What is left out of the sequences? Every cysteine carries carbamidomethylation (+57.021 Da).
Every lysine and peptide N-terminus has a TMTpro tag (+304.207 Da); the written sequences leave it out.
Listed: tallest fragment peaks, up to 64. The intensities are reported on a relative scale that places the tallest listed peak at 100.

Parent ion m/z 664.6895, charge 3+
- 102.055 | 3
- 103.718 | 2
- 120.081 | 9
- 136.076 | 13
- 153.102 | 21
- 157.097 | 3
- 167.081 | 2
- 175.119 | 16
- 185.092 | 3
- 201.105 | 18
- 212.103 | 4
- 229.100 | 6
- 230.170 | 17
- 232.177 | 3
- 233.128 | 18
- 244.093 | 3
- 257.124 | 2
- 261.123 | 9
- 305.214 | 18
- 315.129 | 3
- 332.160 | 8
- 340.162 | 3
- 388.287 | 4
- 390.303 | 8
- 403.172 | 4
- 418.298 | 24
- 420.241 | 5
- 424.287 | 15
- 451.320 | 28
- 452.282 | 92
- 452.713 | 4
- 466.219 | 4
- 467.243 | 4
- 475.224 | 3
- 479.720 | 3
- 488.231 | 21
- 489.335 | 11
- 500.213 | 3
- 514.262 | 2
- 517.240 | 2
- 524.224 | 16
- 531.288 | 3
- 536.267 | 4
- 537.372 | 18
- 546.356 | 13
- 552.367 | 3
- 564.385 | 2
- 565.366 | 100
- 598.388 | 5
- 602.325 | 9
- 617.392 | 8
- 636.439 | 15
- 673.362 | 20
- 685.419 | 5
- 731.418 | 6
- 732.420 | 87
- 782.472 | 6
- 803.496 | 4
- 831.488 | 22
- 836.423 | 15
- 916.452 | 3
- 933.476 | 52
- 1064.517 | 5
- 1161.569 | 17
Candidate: IAGADVPMPYAANLER (confident, 99%)
Modified residues: only the fixed ones
Monoisotopic mass: 1991.0471 Da
Precursor error: -0.2 ppm
Bonds covered: 13 of 15
Neutral mass: 1991.047 Da
Stretches of unproven order: N13-E15
Labelled peaks:
m/z 175.119: y1
m/z 531.288: y4
m/z 602.325: y5
m/z 673.362: y6
m/z 836.423: y7
m/z 933.476: y8
m/z 467.243: y8++
m/z 1064.517: y9
m/z 1161.569: y10
m/z 418.298: b1
m/z 489.335: b2
m/z 546.356: b3
m/z 617.392: b4
m/z 732.420: b5
m/z 831.488: b6
m/z 514.262: y4-NH3
m/z 916.452: y8-NH3
m/z 390.303: a1
m/z 803.496: a6
m/z 244.093: internal GAD
m/z 257.124: internal AAN
m/z 315.129: internal AGAD
m/z 332.160: internal PYA
m/z 517.240: internal PYAAN
m/z 102.055: immonium E
m/z 136.076: immonium Y
m/z 305.214: intact tag

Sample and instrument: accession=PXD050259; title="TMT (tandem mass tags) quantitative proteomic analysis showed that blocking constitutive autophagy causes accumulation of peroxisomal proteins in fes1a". Sample origin: Arabidopsis thaliana. The sample: material: seedlings; medium: MS solid medium. Digestion protease: trypsin. Fragment spectra were generated by HCD and measured on Q Exactive HF.